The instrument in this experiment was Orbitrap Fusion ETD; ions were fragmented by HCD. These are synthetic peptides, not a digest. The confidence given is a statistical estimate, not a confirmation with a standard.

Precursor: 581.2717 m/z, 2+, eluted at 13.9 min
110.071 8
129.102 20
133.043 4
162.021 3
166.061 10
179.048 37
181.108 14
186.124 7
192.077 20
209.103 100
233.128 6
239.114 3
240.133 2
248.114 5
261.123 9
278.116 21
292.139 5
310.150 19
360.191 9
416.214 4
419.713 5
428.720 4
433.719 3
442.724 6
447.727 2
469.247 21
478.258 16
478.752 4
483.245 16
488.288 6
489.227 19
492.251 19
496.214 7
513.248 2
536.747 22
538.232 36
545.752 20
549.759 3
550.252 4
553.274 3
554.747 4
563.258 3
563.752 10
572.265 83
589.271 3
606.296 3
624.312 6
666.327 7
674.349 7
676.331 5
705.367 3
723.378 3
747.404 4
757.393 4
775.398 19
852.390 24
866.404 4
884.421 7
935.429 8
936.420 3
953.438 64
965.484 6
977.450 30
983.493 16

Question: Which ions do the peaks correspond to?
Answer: 179.048 -> y(1); 278.116 -> y(2); 538.232 -> y(4); 666.327 -> y(5); 852.390 -> y(7); 953.438 -> y(8); 545.752 -> y(9)²⁺; 209.103 -> b(2); 310.150 -> b(3); 496.214 -> b(5); 624.312 -> b(6); 884.421 -> b(8); 983.493 -> b(9); 492.251 -> b(9)²⁺; 935.429 -> y(8)-H2O; 936.420 -> y(8)-NH3; 536.747 -> y(9)-H2O²⁺; 292.139 -> b(3)-H2O; 606.296 -> b(6)-H2O; 965.484 -> b(9)-H2O; 483.245 -> b(9)-H2O²⁺; 181.108 -> a(2); 572.265 -> p-H2O²⁺; 233.128 -> int. PY-CO; 239.114 -> int. HT; 261.123 -> int. PY; 360.191 -> int. PYV; 416.214 -> int. TGEK; 488.288 -> int. KPYV; 110.071 -> imm H; 133.043 -> imm C(cam)

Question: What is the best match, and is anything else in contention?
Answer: AHTGEKPYVC(cam), probability 0.99

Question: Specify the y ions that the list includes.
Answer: y1, y2, y4, y5, y7, y8 and y9.

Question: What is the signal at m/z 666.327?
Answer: m/z 666.327 = y(5); the last 5 residues (KPYVC), charge 1+.